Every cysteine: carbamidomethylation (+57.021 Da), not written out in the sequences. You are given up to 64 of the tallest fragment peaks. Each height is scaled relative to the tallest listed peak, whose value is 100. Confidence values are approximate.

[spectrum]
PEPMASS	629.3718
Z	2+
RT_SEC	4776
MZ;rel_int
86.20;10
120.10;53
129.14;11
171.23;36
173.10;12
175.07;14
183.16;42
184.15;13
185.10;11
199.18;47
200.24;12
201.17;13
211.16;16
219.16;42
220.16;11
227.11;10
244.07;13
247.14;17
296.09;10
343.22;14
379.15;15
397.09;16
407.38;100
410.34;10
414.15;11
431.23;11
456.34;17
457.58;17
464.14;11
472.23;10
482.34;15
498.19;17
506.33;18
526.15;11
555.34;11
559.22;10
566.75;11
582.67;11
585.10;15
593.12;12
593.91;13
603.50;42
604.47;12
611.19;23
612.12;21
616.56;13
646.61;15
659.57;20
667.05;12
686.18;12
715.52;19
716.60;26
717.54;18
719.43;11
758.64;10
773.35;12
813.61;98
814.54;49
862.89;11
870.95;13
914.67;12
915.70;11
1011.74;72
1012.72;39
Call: FVPTPIFIAPR (99%)
Modifications: none; Formula: C63H96N14O13; Monoisotopic mass: 1256.7281 Da; Error: +0.7 ppm; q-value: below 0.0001; From protein: Dolichyl-diphosphooligosaccharide-protein glycosyltransferase subunit OST5 (TGME49_247980, A0A125YLR3); Location: 47-57; Organism: Toxoplasma gondii; Measured neutral mass: 1256.729 Da; Order not shown by the fragments: F1-V2, A9-R11
Assigned peaks: 86.20 = immonium L/I, 219.16 = a2, 247.14 = b2, 343.22 = y3, 407.38 = y7^2, 456.34 = y4, 603.50 = y5, 604.47 = y5 13C, 716.60 = y6, 813.61 = y7, 814.54 = y7 13C, 914.67 = y8, 1011.74 = y9, 1012.72 = y9 13C

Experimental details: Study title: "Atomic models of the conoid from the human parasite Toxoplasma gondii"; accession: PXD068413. Organism: Toxoplasma gondii. Digestion enzyme: trypsin. Acquired on Orbitrap Eclipse. MS2 resolution: low (0.5 m/z tolerance).